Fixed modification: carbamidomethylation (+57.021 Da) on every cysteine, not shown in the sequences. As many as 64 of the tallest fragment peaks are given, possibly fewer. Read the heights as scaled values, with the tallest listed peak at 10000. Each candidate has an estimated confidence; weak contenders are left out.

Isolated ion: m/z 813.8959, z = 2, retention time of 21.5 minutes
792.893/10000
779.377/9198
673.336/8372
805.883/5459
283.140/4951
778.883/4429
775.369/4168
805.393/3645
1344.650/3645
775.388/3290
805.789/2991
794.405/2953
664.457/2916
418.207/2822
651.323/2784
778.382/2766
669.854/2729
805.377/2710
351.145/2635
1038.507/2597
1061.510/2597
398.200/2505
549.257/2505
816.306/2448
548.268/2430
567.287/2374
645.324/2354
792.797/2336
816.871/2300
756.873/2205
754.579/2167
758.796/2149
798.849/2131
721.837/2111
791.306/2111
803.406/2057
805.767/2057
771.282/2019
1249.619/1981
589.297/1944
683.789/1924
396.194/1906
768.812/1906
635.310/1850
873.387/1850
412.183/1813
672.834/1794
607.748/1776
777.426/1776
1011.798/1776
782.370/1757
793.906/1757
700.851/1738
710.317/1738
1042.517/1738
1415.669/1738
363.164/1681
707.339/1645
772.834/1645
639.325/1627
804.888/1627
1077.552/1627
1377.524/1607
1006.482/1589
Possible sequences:
  APNPSVSQAWK[Carbamyl]QDR (confidence 40%)
Precursor neutral mass: 1625.777 Da
Marked peaks:
792.893/10000 [none]
779.377/9198 [none]
673.336/8372 [none]
805.883/5459 [none]
283.140/4951 [b3]
778.883/4429 [y13^2+ isotope]
775.369/4168 [none]
805.393/3645 [prec-NH3^2+]
1344.650/3645 [y11]
775.388/3290 [y5]
805.789/2991 [none]
794.405/2953 [none]
664.457/2916 [none]
418.207/2822 [y3]
651.323/2784 [none]
778.382/2766 [y13^2+]
669.854/2729 [none]
805.377/2710 [none]
351.145/2635 [none]
1038.507/2597 [b10]
1061.510/2597 [y8]
398.200/2505 [NPSV internal]
549.257/2505 [b6-NH3]
816.306/2448 [none]
548.268/2430 [none]
567.287/2374 [none]
645.324/2354 [none]
792.797/2336 [none]
816.871/2300 [none]
756.873/2205 [none]
754.579/2167 [none]
758.796/2149 [none]
798.849/2131 [none]
721.837/2111 [none]
791.306/2111 [none]
803.406/2057 [none]
805.767/2057 [none]
771.282/2019 [none]
1249.619/1981 [none]
589.297/1944 [y4]
683.789/1924 [none]
396.194/1906 [none]
768.812/1906 [none]
635.310/1850 [b7-H2O]
873.387/1850 [none]
412.183/1813 [none]
672.834/1794 [y11^2+]
607.748/1776 [none]
777.426/1776 [none]
1011.798/1776 [none]
782.370/1757 [none]
793.906/1757 [none]
700.851/1738 [none]
710.317/1738 [none]
1042.517/1738 [none]
1415.669/1738 [none]
363.164/1681 [b4-NH3]
707.339/1645 [none]
772.834/1645 [none]
639.325/1627 [none]
804.888/1627 [prec-H2O^2+]
1077.552/1627 [none]
1377.524/1607 [none]
1006.482/1589 [none]

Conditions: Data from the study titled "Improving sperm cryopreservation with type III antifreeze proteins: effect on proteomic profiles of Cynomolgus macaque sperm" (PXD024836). Conditions of this sample: organism: Macaca fascicularis; material: sperm. Protease used: trypsin. Mass spectrometer used: timsTOF Pro.